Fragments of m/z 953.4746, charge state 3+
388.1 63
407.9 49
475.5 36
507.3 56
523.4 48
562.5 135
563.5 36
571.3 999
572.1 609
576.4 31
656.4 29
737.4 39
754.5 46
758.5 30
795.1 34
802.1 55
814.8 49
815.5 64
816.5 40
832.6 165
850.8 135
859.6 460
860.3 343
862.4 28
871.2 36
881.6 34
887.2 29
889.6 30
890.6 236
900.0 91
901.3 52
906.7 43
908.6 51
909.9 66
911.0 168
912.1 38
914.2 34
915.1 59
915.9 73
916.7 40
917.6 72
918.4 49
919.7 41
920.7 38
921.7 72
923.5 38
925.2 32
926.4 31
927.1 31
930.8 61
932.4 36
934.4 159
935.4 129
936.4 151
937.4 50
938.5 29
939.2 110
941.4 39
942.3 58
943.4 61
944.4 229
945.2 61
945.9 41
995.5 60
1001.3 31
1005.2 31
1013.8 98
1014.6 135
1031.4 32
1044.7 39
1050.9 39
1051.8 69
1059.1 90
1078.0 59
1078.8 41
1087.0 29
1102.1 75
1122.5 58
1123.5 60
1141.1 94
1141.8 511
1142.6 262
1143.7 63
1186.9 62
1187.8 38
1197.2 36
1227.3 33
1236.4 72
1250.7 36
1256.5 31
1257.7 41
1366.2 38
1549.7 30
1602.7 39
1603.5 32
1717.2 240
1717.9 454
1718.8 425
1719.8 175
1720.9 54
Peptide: QYEAARLEYDAYRTDLEELSLGPR
Confidence: 35%
Other candidates: anything else (confidence 65%)
Observed mass: 2857.402 Da
Peak identities: 737.4 [b12++] | 832.6 [b7] | 911.0 [y23+++] | 923.5 [b15++] | 944.4 [b8-NH3] | 995.5 [y9-H2O] | 1013.8 [y9 or y17++] | 1044.7 [b17++] | 1717.9 [y15-NH3] | 1718.8 [y15-NH3 iso1]

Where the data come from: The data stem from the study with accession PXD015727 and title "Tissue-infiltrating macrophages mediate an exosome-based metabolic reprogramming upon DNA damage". The sample material stems from Mus musculus. The sample: run type: fraction series; material: bone marrow-derived macrophage conditioned medium; medium: serum-free medium; time: 24 hours culture; extract: SDS-PAGE gel slices, in-gel trypsin digest. For digestion, trypsin was used. For these measurements the instrument was LTQ Orbitrap. Fragment tolerance: 0.5 m/z.